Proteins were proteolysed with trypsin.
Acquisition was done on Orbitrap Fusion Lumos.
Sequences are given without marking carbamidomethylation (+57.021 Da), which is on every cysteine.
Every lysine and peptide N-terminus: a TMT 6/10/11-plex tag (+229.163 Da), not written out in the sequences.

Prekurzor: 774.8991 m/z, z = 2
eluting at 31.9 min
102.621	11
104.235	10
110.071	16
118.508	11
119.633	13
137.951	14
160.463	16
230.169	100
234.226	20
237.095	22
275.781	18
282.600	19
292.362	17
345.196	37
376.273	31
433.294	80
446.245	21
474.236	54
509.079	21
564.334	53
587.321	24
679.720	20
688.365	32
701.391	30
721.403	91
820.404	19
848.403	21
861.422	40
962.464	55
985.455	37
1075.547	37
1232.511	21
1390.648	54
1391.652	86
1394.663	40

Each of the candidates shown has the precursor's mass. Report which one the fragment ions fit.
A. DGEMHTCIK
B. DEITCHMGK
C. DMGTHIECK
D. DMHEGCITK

B (DEITCHMGK).

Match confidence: 0.99
Fragment ions: 230.169 is intact tag | 433.294 is y2+ | 962.464 is y6+ | 474.236 is b2+ | 564.334 is y3+ | 861.422 is y5+ | 345.196 is b1+ | 1075.547 is y7+ | 985.455 is b6+ | 688.365 is b4+ | 376.273 is y1+ | 701.391 is y4+ | 587.321 is b3+ | 848.403 is b5+ | 446.245 is a2+ | 820.404 is a5+ | 110.071 is immonium H